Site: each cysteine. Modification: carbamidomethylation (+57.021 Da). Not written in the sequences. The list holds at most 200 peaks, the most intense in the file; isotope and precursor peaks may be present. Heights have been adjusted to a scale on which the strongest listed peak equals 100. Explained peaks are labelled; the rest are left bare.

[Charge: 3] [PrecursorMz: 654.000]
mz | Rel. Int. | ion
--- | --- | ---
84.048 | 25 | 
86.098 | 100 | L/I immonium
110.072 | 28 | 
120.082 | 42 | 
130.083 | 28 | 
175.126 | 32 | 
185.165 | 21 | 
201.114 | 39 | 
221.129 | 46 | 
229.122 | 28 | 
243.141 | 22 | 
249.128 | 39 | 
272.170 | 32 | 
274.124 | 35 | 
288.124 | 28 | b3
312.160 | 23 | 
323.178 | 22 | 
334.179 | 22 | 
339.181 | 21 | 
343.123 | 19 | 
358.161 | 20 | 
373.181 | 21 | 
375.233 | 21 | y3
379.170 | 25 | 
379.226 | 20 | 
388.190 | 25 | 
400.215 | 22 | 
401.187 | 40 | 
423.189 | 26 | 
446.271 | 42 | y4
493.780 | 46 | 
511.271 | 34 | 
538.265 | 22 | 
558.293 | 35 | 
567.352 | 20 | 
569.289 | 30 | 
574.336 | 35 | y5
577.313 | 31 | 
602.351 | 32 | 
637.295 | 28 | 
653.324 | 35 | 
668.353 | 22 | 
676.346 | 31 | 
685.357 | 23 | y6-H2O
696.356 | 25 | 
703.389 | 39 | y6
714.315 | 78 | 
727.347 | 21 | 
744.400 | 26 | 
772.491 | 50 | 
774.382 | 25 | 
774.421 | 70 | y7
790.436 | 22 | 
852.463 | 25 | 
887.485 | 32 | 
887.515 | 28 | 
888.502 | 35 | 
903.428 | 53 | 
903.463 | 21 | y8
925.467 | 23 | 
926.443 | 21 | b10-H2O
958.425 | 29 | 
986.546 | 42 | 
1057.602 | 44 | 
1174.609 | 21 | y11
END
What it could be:
1) ESAIQGSLASLEAEQASIR (confidence 0.90)
PTMs: none; Matched intensity: 20%; Bond coverage: 8 of 18; From protein: FYVE and coiled-coil domain-containing protein 1 (FYCO1, Q9BQS8)

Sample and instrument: The sample under study is from Homo sapiens. The proteins underwent trypsin digestion. Recorded on TripleTOF 5600.